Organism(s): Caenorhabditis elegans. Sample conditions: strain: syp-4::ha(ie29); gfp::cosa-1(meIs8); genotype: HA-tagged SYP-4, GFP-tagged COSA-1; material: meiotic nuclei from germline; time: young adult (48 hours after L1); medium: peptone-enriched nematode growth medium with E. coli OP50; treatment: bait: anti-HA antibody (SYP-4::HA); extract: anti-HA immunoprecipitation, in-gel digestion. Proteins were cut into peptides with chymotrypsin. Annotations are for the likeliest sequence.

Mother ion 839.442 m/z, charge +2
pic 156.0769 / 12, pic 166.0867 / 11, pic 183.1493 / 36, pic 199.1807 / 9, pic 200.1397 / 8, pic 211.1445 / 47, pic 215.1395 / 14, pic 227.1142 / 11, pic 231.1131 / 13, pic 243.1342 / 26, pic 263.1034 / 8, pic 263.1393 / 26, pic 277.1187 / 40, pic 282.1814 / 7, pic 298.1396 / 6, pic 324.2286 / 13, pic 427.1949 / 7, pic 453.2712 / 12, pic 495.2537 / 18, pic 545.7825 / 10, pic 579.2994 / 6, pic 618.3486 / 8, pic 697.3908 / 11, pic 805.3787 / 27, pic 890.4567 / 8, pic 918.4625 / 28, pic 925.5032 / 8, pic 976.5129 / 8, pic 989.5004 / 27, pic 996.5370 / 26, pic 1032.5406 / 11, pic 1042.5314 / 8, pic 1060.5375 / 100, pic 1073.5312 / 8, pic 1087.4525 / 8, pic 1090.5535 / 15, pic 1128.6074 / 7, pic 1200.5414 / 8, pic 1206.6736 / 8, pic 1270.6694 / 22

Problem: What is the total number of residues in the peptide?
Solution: Length: 15 residues.

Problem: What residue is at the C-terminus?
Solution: Phenylalanine, written F.

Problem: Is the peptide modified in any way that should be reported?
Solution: Yes, it carries oxidation on M5.

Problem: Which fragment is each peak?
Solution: 166.0867 (y1 +F), 618.3486 (y5), 805.3787 (b7), 918.4625 (b8 +I), 989.5004 (b9 +A), 495.2537 (b9(2+)), 1060.5375 (b10 +A), 579.2994 (b11(2+) +P), 1270.6694 (b12 +I), 277.1187 (y2-H2O), 211.1445 (b2-NH3), 925.5032 (b9-CH4SO), 996.5370 (b10-CH4SO), 1042.5314 (b10-H2O), 1206.6736 (b12-CH4SO), 1032.5406 (a10), 215.1395 (internal EI-CO), 243.1342 (internal EI), 282.1814 (internal API), 324.2286 (internal PII), 453.2712 (internal PIIE)

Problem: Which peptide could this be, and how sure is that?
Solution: KVVDM[Oxidation]SEIAAPIIEF
Reliability: 0.99

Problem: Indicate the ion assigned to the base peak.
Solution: m/z 1060.5375: b10, the first 10 residues (KVVDMSEIAA), charge 1+.